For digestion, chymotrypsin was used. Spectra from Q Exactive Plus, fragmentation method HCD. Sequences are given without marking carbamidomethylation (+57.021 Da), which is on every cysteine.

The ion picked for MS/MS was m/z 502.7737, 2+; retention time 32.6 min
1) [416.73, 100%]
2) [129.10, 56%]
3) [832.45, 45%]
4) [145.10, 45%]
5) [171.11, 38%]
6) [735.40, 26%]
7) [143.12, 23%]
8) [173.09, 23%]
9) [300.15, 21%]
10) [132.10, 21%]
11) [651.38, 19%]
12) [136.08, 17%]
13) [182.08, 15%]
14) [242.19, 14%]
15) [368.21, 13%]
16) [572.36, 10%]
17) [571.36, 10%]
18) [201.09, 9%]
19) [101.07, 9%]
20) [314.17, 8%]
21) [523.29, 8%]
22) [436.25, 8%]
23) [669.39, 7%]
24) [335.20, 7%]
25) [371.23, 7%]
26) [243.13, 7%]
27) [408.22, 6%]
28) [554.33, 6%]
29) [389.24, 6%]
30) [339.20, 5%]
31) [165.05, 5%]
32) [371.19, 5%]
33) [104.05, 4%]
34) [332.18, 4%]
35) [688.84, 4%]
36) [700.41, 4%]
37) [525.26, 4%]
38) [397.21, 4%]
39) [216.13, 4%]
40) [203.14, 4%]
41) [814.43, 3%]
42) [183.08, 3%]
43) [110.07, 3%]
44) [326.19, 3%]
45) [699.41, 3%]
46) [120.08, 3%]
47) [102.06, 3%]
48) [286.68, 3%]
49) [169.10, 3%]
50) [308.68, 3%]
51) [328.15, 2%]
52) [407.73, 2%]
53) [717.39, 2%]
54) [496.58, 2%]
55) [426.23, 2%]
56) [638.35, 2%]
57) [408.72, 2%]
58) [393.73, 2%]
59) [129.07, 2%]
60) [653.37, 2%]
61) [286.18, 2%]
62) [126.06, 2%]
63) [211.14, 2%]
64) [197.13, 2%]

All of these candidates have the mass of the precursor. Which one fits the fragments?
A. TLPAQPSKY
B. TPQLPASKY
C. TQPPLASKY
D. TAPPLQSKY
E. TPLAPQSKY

Answer: D (TAPPLQSKY). Matched b and y ions stand at 2 for A, 2 for B, 2 for C, 9 for D and 3 for E.

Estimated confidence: 99%
Identified fragments: 182.08 is y1 +Y; 397.21 is y3 +SK; 525.26 is y4 +Q; 638.35 is y5 +L; 735.40 is y6 +P; 368.21 is y6^2+; 832.45 is y7 +P; 416.73 is y7^2+; 173.09 is b2 +TA; 717.39 is y6-18; 407.73 is y7-18^2+; 408.22 is y7-17^2+; 145.10 is a2; 169.10 is int. AP; 211.14 is int. PL; 216.13 is int. SK; 339.20 is int. PLQ; 426.23 is int. PLQS; 436.25 is int. PPLQ; 523.29 is int. PPLQS; 554.33 is int. PLQSK; 651.38 is int. PPLQSK; 101.07 is imm. Q; 136.08 is imm. Y